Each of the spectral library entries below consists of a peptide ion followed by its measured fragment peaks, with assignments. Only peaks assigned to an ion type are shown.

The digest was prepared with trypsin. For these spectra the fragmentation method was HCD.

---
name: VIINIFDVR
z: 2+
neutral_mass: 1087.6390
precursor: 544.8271
productMz: [86.097,87.056,88.040,112.087,120.081,158.092,175.119,185.164,200.139,213.159,228.134,257.160,263.101,274.187,341.218,389.214,536.281,649.366,763.409,876.492]
int: [999,17,12,21,389,47,175,275,60,92,130,43,14,361,21,14,18,14,33,55]
assignment: ["imm(L/I)","imm(N)","imm(D)","imm(R-NH3)","imm(F)","y1-NH3","y1","a2","internal IN-CO","b2","internal IN","y2-NH3","internal FD","y2","internal IIN","y3","y4","y5","y6","y7"]
Assignment confidence: 99%

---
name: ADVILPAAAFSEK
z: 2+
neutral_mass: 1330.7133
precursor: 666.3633
productMz: [102.055,120.081,129.102,130.086,147.113,159.076,187.071,258.143,286.138,363.187,510.252,652.327,820.419]
int: [325,999,880,254,329,161,221,156,766,139,126,96,208]
assignment: ["imm(E)","imm(F)","y1-H2O","y1-NH3","y1","a2","b2","a3","b3","y3","y4","y6","y8"]
Assignment confidence: 99%

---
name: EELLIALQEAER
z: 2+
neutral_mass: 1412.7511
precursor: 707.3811
productMz: [101.071,102.055,112.087,158.092,175.119,231.097,241.082,259.092,287.135,298.213,313.187,354.166,371.193,372.176,375.199,745.384,816.420,929.507]
int: [304,381,149,278,999,557,375,954,128,96,97,199,122,281,174,166,413,260]
assignment: ["imm(Q)","a1","imm(R-NH3)","y1-NH3","y1","a2","b2-H2O","b2","y2-NH3","internal LIA","internal ALQ","b3-H2O","internal LQE","b3","y3","y6","y7","y8"]
Assignment confidence: 99%